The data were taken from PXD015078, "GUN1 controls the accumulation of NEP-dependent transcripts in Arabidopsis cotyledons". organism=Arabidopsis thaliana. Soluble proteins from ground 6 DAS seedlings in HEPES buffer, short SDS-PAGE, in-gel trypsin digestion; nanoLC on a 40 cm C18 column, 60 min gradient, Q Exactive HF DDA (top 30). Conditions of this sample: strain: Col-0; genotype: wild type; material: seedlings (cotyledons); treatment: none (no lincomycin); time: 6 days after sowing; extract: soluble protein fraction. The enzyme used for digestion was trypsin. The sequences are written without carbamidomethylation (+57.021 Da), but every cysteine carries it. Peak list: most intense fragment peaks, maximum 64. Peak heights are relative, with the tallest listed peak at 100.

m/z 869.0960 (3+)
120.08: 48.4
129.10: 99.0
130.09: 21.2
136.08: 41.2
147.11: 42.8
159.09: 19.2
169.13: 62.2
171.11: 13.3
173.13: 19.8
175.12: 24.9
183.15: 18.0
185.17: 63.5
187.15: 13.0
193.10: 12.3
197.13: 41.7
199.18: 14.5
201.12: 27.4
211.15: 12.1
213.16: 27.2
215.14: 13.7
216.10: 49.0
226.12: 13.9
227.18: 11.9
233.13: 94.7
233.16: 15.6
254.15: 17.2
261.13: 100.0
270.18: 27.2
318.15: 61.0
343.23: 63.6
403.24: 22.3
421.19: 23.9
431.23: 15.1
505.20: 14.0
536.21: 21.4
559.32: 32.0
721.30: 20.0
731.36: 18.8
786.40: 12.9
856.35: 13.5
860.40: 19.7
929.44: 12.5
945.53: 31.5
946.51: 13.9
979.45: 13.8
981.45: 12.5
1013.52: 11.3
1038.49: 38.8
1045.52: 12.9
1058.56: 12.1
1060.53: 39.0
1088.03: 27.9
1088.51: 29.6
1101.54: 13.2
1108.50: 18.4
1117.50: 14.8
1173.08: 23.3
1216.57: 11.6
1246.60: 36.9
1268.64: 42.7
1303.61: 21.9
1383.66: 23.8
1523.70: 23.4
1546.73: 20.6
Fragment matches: 147.11: y1; 343.23: y3; 559.32: y5; 731.36: y7; 860.40: y8; 1060.53: y10; 1246.60: y11; 1383.66: y12; 1546.73: y13; 1038.49: y18++; 1088.03: y19++; 1173.08: y21++; 261.13: b2; 318.15: b3; 431.23: b4; 129.10: y1-H2O; 130.09: y1-NH3; 979.45: y17-NH3++; 197.13: b2-CH4SO; 254.15: b3-CH4SO; 929.44: b16-NH3++; 233.13: a2; 403.24: a4; 171.11: LG internal; 173.13: VT-CO internal; 185.17: LV-CO internal; 201.12: VT internal; 213.16: LV internal; 270.18: GLV internal; 136.08: imm Y; 159.09: imm W
Candidate: M(+15.99)LGLVTQNSVYHWSIEGDSEPVK - 0.99
Modified residues: oxidation on M1
Elemental formula: C115H177N29O38S
Monoisotopic mass: 2604.2530 Da
Error: +5.1 ppm
Matched intensity: 62%
Bond coverage: 13 of 22
Precursor neutral mass: 2604.266 Da